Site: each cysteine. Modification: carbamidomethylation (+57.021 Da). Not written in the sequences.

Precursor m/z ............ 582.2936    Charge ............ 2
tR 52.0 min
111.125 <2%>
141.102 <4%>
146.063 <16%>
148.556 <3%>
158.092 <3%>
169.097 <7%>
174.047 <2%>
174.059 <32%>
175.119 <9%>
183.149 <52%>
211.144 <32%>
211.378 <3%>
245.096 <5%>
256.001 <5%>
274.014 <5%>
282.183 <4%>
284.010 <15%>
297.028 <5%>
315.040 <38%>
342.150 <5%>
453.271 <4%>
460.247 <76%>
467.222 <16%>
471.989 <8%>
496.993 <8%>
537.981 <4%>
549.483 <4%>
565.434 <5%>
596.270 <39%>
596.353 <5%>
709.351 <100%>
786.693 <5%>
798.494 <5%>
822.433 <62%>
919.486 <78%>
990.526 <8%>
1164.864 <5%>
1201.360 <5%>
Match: (+42.01)-MAPLLEYER
Match confidence: near certain
Elemental formula: C52H82N12O16S | Theoretical neutral mass: 1162.5692 Da | Precursor error: +2.9 ppm | Matched intensity: 81% | Backbone bonds with an ion: 7 of 8 | Source protein: DNA repair endonuclease XPF (ERCC4, Q92889) | Species: Homo sapiens | Residues whose order the peaks leave open: Y7-E8
Labelled peaks: 141.102: int(AP-CO), 146.063: a1, 158.092: y1-NH3, 169.097: int(AP), 174.059: b1, 175.119: y1, 183.149: int(PL-CO), 211.144: int(PL), 245.096: b2, 282.183: int(APL), 342.150: b3, 453.271: int(PLLE), 460.247: y7++, 467.222: y3, 596.270: y4, 709.351: y5, 822.433: y6, 919.486: y7, 990.526: y8

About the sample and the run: The biological source of the sample is Homo sapiens. MS/MS fragmentation: HCD.